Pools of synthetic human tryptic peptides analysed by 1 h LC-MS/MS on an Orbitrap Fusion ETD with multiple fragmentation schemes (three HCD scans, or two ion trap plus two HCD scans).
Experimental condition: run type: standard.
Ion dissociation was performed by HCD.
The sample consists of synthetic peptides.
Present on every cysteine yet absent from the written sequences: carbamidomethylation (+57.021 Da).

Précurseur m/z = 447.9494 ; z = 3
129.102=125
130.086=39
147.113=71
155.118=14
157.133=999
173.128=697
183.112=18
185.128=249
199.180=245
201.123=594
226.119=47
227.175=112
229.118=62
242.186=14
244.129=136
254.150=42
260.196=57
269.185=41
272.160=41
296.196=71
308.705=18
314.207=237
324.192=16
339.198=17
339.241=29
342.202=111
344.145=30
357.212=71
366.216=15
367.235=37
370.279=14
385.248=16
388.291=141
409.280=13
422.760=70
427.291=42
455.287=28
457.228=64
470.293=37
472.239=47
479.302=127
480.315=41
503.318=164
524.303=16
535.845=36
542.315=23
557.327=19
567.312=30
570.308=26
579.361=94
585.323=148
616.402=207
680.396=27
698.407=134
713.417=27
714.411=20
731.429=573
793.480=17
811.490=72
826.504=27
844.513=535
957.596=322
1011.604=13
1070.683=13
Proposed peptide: ALSLLLDIDKIK
How sure: confident, 99%
Modified residues: none
Calculated monoisotopic mass: 1340.8279 Da
Error: -1.1 ppm
Neutral mass: 1340.826 Da
Assignments:
- y1 +K, 147.113
- y2 +I, 260.196
- y3 +K, 388.291
- y4 +D, 503.318
- y5 +I, 616.402
- y5 2+, 308.705
- y6 +D, 731.429
- y6 2+, 366.216
- y7 +L, 844.513
- y7 2+, 422.760
- y8 +L, 957.596
- y8 2+, 479.302
- y9 +L, 1070.683
- y9 2+, 535.845
- y10 2+ +S, 579.361
- b2 +AL, 185.128
- b3 +S, 272.160
- b4 +L, 385.248
- y1-H2O, 129.102
- y1-NH3, 130.086
- y2-H2O, 242.186
- y3-H2O, 370.279
- y6-H2O, 713.417
- y6-H2O 2+, 357.212
- y7-H2O, 826.504
- y8-H2O 2+, 470.293
- b3-H2O, 254.150
- b4-H2O, 367.235
- b5-H2O, 480.315
- a2, 157.133
- LS-CO internal, 173.128
- LS-H2O internal, 183.112
- LL-CO internal, 199.180
- LS internal, 201.123
- LL internal, 227.175
- LD internal, 229.118
- DK internal, 244.129
- LSL-H2O internal, 296.196
- LSL internal, 314.207
- LLD internal, 342.202
- DID internal, 344.145
- LSLL internal, 427.291
- LLLD internal, 455.287
- LDID internal, 457.228
- DIDK internal, 472.239